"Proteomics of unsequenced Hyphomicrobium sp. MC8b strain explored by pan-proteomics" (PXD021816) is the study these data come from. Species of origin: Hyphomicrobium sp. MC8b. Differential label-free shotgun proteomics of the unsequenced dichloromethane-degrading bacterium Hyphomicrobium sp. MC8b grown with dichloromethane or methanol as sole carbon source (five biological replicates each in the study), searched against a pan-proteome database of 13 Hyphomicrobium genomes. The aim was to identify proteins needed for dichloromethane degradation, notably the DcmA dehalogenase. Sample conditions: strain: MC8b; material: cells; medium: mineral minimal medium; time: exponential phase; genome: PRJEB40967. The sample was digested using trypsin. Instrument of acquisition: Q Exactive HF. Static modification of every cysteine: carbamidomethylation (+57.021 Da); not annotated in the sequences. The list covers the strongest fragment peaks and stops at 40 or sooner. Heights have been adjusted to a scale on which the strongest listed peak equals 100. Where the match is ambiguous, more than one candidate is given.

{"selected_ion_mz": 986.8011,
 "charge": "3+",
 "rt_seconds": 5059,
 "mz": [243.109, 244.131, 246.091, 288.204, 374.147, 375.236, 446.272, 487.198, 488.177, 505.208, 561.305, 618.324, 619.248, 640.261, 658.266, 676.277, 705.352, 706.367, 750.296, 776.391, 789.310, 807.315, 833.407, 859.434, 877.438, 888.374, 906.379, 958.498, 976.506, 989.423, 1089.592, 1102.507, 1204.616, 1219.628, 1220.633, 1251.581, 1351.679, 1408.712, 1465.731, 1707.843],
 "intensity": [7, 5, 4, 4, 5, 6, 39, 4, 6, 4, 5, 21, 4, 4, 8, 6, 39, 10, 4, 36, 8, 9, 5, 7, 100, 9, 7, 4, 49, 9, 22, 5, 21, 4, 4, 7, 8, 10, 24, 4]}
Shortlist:
- TAATSDEMVTLMNQGGFDLVTASGDASLR | confident, 99%
Modifications: none; Theoretical neutral mass: 2957.3747 Da; Explained intensity: 91%; Backbone bonds with an ion: 19 of 28; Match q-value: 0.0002; Source protein: Putative spermidine/putrescine transport system substrate-binding protein (SAMN04488557_2572, A0A1I7NL44); Stretches of unproven order: T1-A3, T4-E7, T10-M12, N13-Q14, L28-R29
Interpreted peaks: 877.438 -> y9, 976.506 -> y10, 705.352 -> y7, 446.272 -> y4, 776.391 -> y8, 1465.731 -> y15, 1089.592 -> y11, 1204.616 -> y12, 618.324 -> y6, 1408.712 -> y14, 807.315 -> b8, 989.423 -> b10-H2O, 888.374 -> b9-H2O, 1351.679 -> y13, 658.266 -> b7-H2O, 789.310 -> b8-H2O, 243.109 -> internal NQ, 859.434 -> y9-H2O, 906.379 -> b9, 1251.581 -> b12, 676.277 -> b7, 375.236 -> y3, 1102.507 -> b11-H2O, 244.131 -> b3, 374.147 -> internal MNQ, 561.305 -> y5, 1707.843 -> y17, 246.091 -> internal MN, 288.204 -> y2, 958.498 -> y10-H2O